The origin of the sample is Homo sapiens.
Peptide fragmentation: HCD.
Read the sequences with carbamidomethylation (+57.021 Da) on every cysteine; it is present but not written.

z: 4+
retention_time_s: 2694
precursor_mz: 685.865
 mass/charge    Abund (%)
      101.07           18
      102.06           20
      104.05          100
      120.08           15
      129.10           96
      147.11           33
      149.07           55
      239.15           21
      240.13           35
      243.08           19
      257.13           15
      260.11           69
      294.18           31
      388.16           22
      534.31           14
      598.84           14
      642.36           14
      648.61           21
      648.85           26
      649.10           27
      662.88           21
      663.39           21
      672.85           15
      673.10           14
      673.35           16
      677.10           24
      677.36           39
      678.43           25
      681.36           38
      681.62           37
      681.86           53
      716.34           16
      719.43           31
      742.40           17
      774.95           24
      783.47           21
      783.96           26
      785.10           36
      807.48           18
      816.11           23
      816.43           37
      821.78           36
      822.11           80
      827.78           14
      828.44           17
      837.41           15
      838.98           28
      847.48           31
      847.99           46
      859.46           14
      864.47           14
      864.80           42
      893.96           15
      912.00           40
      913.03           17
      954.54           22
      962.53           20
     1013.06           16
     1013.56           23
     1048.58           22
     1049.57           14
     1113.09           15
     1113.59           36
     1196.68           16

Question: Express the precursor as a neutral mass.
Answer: 2739.431 Da, which is the difference m/z − 1.00728 multiplied by 4.

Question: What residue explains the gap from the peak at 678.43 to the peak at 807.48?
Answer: Taking the difference yields 129.05, in agreement with glutamate (E), residue mass 129.04.

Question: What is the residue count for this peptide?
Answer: 22 residues in total.

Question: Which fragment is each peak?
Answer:
- 104.05: imm M
- 129.10: y1-H2O
- 260.11: b2
- 681.86: prec-NH3^4+ 13C
- 847.99: y13^2+ 13C
- 912.00: y14^2+
- 681.36: prec-H2O^4+
- 681.62: prec-NH3^4+
- 816.43: b20^3+
- 1113.59: y18^2+ 13C
- 785.10: y19^3+
- 147.11: y1
- 719.43: y11^2+
- 294.18: y2
- 847.48: y13^2+
- 838.98: y13-NH3^2+
- 678.43: y5
- 774.95: y12-NH3^2+
- 1013.56: y16^2+ 13C
- 954.54: y7
- 388.16: b3
- 1048.58: y17^2+
- 662.88: y10^2+
- 783.47: y12^2+
- 102.06: imm E
- 962.53: y15^2+
- 243.08: b2-NH3
- 101.07: imm Q
- 807.48: y6
- 742.40: y18^3+
- 1196.68: y9
- 716.34: b6
- 1013.06: y16^2+
- 1113.09: y18^2+
- 837.41: b14^2+
- 257.13: int. QQ
- 120.08: imm F
- 893.96: b15^2+
- 534.31: y8^2+
- 598.84: y9^2+
- 827.78: y20^3+

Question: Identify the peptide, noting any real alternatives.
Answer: MQQKEATTEQQLKELFEKQKFK
Match probability: 99%
Runners-up: none close